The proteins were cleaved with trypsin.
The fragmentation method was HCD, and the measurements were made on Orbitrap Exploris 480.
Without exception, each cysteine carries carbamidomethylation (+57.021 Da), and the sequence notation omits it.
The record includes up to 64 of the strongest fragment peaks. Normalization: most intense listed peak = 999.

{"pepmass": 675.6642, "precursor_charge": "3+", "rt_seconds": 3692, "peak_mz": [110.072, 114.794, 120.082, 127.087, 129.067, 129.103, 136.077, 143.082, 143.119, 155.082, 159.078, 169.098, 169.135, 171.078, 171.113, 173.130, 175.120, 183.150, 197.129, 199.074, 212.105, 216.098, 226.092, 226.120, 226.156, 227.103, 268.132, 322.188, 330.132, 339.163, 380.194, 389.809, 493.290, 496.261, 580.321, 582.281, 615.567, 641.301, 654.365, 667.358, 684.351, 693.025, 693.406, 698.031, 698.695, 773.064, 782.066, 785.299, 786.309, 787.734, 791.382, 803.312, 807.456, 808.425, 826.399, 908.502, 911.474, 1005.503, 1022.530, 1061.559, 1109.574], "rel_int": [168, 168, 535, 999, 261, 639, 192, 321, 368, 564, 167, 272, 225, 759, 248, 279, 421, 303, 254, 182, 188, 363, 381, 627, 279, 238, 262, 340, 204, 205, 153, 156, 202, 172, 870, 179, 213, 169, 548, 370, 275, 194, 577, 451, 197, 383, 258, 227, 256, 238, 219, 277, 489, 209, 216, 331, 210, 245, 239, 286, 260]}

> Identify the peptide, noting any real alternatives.
QSEEAEELSNTNLSK[Carbamyl]FR
Confidence: strong, 90%
Next best: none

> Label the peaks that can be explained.
Imm-F: 120.08
y1: 175.12
b2-NH3: 199.07
b2: 216.10
y2: 322.19
int EEA: 330.13
y3: 493.29
y4: 580.32
y5: 693.41
b7-H2O: 785.30
b7: 803.31
y6: 807.46
y7: 908.50
y9: 1109.57

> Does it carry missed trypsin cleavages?
Missed sites: 0.